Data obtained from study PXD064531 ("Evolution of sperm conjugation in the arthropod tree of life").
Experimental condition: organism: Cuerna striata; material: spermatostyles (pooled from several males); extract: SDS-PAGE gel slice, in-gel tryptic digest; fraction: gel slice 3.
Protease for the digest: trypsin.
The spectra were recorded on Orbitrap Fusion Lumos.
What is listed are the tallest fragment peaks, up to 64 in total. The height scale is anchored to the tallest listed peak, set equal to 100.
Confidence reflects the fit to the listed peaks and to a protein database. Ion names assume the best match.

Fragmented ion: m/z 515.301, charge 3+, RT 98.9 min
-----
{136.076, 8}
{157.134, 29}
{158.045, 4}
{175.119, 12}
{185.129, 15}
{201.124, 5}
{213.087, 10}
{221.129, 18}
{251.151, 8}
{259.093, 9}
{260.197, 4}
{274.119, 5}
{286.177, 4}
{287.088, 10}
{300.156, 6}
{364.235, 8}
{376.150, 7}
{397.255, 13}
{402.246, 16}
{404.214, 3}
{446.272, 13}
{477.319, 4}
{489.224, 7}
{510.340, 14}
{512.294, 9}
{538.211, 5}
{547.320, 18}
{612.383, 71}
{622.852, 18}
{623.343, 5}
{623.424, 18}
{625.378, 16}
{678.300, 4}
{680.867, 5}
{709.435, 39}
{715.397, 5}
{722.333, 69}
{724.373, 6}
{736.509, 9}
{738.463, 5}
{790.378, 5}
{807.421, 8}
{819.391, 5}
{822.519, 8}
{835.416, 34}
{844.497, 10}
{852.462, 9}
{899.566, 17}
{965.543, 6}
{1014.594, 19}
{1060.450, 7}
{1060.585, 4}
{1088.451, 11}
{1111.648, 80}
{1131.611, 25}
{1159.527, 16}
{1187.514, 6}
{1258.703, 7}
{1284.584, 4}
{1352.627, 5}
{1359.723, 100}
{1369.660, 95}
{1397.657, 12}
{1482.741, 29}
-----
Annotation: y9 = 1111.648, a2 = 157.134, y8 = 1014.594, y5 = 623.424, y9-H2O++ = 547.320, y7 = 899.566, b2 = 185.129, y4 = 510.340, y3 = 397.255, y6 = 736.509, b5-H2O = 512.294, internal LLH = 364.235, Imm-Y = 136.076, internal PDY = 376.150, y10 = 1258.703, internal PDYLLL = 715.397, b7-H2O = 790.378, y2 = 260.197, internal LLLH = 477.319, b3 = 286.177
Hits: {"LATFPDYLLLHLK": "secure, 99%"}
Formula: C76H118N16O18
Explained intensity: 28%
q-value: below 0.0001
Order not fixed by the main ion series: L1-A2, L12-K13